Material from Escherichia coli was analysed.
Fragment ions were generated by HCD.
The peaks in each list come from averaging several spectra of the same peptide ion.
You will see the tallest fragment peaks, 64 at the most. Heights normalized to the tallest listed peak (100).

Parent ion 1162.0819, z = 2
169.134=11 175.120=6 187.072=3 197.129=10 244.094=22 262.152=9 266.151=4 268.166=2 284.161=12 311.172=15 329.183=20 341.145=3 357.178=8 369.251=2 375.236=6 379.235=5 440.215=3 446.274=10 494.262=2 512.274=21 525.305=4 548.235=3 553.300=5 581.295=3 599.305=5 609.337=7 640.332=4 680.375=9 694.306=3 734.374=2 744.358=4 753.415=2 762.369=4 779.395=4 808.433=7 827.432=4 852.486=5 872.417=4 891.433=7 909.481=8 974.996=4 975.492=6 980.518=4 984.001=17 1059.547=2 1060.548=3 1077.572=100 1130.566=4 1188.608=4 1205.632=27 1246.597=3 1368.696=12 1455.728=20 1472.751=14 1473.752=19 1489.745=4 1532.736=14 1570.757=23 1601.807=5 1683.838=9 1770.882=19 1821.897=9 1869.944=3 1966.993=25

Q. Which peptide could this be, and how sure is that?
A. ADGIPVSLDSYQPATQAYALSR - 99%

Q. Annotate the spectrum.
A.
| m/z | ion |
|---|---|
| 169.134 | internal-PV-CO |
| 175.120 | y1 |
| 187.072 | b2 |
| 197.129 | internal-PV |
| 244.094 | b3 |
| 262.152 | y2 |
| 266.151 | internal-PVS-H2O |
| 268.166 | internal-GIP |
| 284.161 | internal-PVS |
| 329.183 | a4 |
| 357.178 | b4 |
| 375.236 | y3 |
| 446.274 | y4 |
| 512.274 | internal-PVSLD |
| 525.305 | a6 |
| 553.300 | b6 |
| 599.305 | internal-PVSLDS |
| 609.337 | y5 |
| 640.332 | b7 |
| 680.375 | y6 |
| 753.415 | b8 |
| 808.433 | y7 |
| 909.481 | y8 |
| 974.996 | y18-H2O++ |
| 975.492 | y18-NH3++ |
| 980.518 | y9 |
| 984.001 | y18++ |
| 1060.548 | y10-NH3 |
| 1077.572 | y10 |
| 1188.608 | y11-NH3 |
| 1205.632 | y11 |
| 1246.597 | b12 |
| 1368.696 | y12 |
| 1455.728 | y13 |
| 1570.757 | y14 |
| 1683.838 | y15 |
| 1770.882 | y16 |
| 1869.944 | y17 |
| 1966.993 | y18 |

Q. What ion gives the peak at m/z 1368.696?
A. The peak at m/z 1368.696 belongs to y12, i.e. the last 12 residues (YQPATQAYALSR), charge 1+.

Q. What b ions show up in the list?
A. b2, b3, b4, b6, b7, b8 and b12.

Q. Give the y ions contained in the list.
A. y1, y2, y3, y4, y5, y6, y7, y8, y9, y10, y11, y12, y13, y14, y15, y16, y17 and y18.